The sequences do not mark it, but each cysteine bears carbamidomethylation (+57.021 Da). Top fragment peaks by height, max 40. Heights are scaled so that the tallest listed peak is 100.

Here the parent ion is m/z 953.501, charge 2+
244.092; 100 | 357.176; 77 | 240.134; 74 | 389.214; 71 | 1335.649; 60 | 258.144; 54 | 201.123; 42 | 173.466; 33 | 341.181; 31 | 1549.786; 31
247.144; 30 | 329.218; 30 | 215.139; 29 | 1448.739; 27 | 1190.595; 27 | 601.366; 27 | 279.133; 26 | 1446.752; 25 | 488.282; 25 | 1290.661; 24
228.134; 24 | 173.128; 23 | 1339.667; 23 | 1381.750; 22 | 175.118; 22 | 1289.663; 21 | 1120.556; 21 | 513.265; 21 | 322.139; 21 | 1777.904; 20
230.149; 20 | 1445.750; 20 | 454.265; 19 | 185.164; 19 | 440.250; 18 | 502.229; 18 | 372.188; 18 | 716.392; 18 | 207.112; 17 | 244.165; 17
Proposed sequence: VTGVTLSQEQFDLVNQK
Assignment confidence: 99%
Close rivals: none
Mods: none; Formula: C83H136N22O29; Intensity explained: 47%; Neutral mass: 1904.987 Da; Residues whose order the peaks leave open: V1-T2, S7-Q8, E9-F11, N15-K17
Peaks accounted for: 173.13 [a2], 201.12 [b2], 215.14 [int. TL], 230.15 [a3], 240.13 [b3-H2O], 258.14 [b3], 372.19 [y3-NH3], 389.21 [y3], 440.25 [b5-H2O], 488.28 [y4], 601.37 [y5], 716.39 [y6], 1120.56 [y9], 1190.60 [b11], 1335.65 [y11], 1448.74 [y12], 1549.79 [y13]

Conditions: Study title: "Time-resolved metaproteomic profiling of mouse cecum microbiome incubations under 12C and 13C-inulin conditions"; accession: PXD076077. Proteolysis was carried out with trypsin. Fragment spectra were generated by HCD and measured on Orbitrap Fusion.